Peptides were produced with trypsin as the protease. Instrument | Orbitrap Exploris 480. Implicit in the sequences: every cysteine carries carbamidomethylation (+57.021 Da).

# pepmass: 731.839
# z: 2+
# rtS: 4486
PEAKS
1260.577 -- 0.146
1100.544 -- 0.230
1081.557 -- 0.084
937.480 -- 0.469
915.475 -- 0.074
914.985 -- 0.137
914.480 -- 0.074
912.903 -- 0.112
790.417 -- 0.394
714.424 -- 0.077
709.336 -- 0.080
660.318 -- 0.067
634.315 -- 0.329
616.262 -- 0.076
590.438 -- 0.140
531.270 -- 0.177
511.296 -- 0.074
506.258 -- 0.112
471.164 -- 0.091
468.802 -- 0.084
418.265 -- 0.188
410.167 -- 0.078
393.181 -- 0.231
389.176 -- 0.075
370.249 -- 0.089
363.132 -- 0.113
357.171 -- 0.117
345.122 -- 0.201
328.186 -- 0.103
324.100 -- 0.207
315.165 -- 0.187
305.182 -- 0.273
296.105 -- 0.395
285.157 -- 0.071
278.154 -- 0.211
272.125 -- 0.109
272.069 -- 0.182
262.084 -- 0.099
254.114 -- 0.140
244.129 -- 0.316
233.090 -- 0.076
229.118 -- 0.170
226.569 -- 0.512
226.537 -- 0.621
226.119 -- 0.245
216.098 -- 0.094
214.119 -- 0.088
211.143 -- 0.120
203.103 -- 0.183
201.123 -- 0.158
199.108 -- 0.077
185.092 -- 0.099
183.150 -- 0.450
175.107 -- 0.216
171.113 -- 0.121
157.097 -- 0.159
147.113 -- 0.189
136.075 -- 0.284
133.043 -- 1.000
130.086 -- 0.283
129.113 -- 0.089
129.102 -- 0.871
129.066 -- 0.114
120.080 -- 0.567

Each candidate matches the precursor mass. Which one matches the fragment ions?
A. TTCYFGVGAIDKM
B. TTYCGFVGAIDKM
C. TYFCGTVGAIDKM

TTCYFGVGAIDKM, candidate A.

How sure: 0.99
Peak annotations:
  120.080 immonium F
  133.043 immonium C(cam)
  136.075 immonium Y
  175.107 a2
  185.092 b2-H2O
  203.103 b2
  214.119 internal GVG
  278.154 y2
  285.157 internal GVGA
  345.122 b3-H2O
  363.132 b3
  393.181 y3
  506.258 y4
  634.315 y6
  790.417 y8
  937.480 y9
  1100.544 y10
  1260.577 y11